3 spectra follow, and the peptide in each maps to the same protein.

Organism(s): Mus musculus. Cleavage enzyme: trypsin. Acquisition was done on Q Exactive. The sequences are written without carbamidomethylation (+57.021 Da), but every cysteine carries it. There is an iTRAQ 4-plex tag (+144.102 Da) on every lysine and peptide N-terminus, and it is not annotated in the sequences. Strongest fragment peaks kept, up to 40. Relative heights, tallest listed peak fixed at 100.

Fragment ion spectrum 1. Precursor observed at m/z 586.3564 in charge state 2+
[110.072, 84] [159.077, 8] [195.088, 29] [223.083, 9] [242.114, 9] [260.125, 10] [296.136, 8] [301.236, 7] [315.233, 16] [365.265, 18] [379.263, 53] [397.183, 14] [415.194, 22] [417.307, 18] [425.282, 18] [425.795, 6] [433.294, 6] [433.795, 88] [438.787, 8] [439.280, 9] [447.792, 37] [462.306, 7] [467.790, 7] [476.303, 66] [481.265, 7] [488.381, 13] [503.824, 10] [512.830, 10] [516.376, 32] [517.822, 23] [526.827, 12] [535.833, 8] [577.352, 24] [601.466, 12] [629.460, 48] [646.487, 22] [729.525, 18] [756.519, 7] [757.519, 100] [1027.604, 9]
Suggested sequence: KVLQHGTT (very strong)
Fragment matches: 110.072 [immonium H] | 159.077 [int(GT)] | 195.088 [int(HG)] | 260.125 [y(3)-H2O] | 296.136 [int(HGT)] | 379.263 [b(4) 2+] | 397.183 [y(4)-H2O] | 415.194 [y(4)] | 417.307 [b(1)] | 438.787 [b(5)-H2O 2+] | 439.280 [b(5)-NH3 2+] | 447.792 [b(5) 2+] | 467.790 [b(6)-NH3 2+] | 476.303 [b(6) 2+] | 488.381 [a(2)] | 516.376 [b(2)] | 517.822 [b(7)-H2O 2+] | 526.827 [b(7) 2+] | 577.352 [precursor-H2O 2+] | 601.466 [a(3)] | 629.460 [b(3)] | 729.525 [a(4)] | 757.519 [b(4)]

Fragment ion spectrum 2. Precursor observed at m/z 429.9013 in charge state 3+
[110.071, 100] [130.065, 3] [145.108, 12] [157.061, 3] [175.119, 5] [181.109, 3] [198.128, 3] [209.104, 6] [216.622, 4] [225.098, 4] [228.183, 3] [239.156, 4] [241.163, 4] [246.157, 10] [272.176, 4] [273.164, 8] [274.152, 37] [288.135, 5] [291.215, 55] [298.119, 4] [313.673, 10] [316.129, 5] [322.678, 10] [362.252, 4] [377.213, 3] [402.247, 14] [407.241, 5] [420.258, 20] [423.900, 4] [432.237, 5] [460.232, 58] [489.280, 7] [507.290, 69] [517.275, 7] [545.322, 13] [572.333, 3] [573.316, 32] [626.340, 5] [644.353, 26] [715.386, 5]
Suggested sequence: EWIAHSEK (very strong)
Fragment matches: 110.071 [immonium H] | 145.108 [whole tag] | 181.109 [int(AH-CO)] | 209.104 [int(AH)] | 225.098 [int(HS)] | 246.157 [a(1)] | 274.152 [b(1)] | 291.215 [y(1)] | 313.673 [y(4)-H2O 2+] | 322.678 [y(4) 2+] | 402.247 [y(2)-H2O] | 420.258 [y(2)] | 423.900 [precursor-H2O 3+] | 432.237 [a(2)] | 460.232 [b(2)] | 489.280 [y(3)-H2O] | 507.290 [y(3)] | 545.322 [a(3)] | 573.316 [b(3)] | 626.340 [b(4)-H2O] | 644.353 [b(4)] | 715.386 [y(5)]

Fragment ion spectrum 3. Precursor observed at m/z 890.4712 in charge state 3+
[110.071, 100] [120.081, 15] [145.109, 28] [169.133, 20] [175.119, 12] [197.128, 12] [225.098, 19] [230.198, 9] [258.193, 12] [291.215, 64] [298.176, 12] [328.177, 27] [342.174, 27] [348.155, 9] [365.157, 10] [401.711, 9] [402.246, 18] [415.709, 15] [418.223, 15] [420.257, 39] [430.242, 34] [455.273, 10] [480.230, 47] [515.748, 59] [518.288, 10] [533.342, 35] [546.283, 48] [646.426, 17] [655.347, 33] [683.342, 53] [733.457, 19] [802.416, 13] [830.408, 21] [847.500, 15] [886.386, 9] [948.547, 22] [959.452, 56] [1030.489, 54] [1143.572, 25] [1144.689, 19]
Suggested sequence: LCQHFEALHSGTPVTNSLLEK (very strong)
Fragment matches: 110.071 [immonium H] | 120.081 [immonium F] | 145.109 [whole tag] | 169.133 [int(PV-CO)] | 197.128 [int(PV)] | 225.098 [int(HS)] | 230.198 [a(1)] | 258.193 [b(1)] | 291.215 [y(1)] | 298.176 [int(TPV)] | 342.174 [b(4) 2+] | 348.155 [int(FEA)] | 402.246 [y(2)-H2O] | 415.709 [b(5) 2+] | 418.223 [b(2)] | 420.257 [y(2)] | 480.230 [b(6) 2+] | 515.748 [b(7) 2+] | 518.288 [a(3)] | 533.342 [y(3)] | 546.283 [b(3)] | 646.426 [y(4)] | 655.347 [a(4)] | 683.342 [b(4)] | 733.457 [y(5)] | 802.416 [a(5)] | 830.408 [b(5)] | 847.500 [y(6)] | 948.547 [y(7)] | 959.452 [b(6)] | 1030.489 [b(7)] | 1143.572 [b(8)]

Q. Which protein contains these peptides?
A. Sperm acrosome-associated protein 9 (Spaca9, Q7TPM5).

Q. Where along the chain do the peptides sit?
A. LCQHFEALHSGTPVTNSLLEK (79-99), EWIAHSEK (150-157), KVLQHGTT (161-168).

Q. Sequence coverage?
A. Sequence coverage: 37/168 residues, 22%.